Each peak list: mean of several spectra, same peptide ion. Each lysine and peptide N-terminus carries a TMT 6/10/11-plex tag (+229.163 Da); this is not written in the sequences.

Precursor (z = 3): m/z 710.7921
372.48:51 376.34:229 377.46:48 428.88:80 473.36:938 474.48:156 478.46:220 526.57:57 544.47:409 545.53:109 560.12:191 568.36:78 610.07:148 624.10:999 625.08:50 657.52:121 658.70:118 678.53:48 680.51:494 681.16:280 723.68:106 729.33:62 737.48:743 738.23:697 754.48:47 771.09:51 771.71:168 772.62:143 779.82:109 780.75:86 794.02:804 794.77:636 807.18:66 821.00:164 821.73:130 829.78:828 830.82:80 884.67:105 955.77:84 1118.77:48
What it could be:
- KVGLVYQLNIAPK | 99%
Modifications: only the fixed ones
Molecular formula: C92[13C]12H175N20[15N]3O23
Theoretical neutral mass: 2129.3545 Da
Share of listed intensity explained: 69%
Bonds covered: 10 of 12
Stretches of unproven order: K1-G3
Ions assigned:
- 372.48: b(3) 2+
- 376.34: y(1)
- 377.46: y(1) 13C
- 428.88: b(4) 2+
- 473.36: y(2)
- 474.48: y(2) 13C
- 478.46: b(5) 2+
- 526.57: y(3)-H2O
- 544.47: y(3)
- 545.53: y(3) 13C
- 560.12: b(6) 2+
- 624.10: b(7) 2+
- 657.52: y(4)
- 680.51: b(8) 2+
- 737.48: b(9) 2+
- 754.48: y(5)-NH3
- 771.71: y(5)
- 794.02: b(10) 2+
- 829.78: b(11) 2+
- 884.67: y(6)
- 955.77: b(5)
- 1118.77: b(6)

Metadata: Sample species: Zea mays. MS/MS fragmentation: CID. Expect fragment mass errors of up to 0.5 m/z.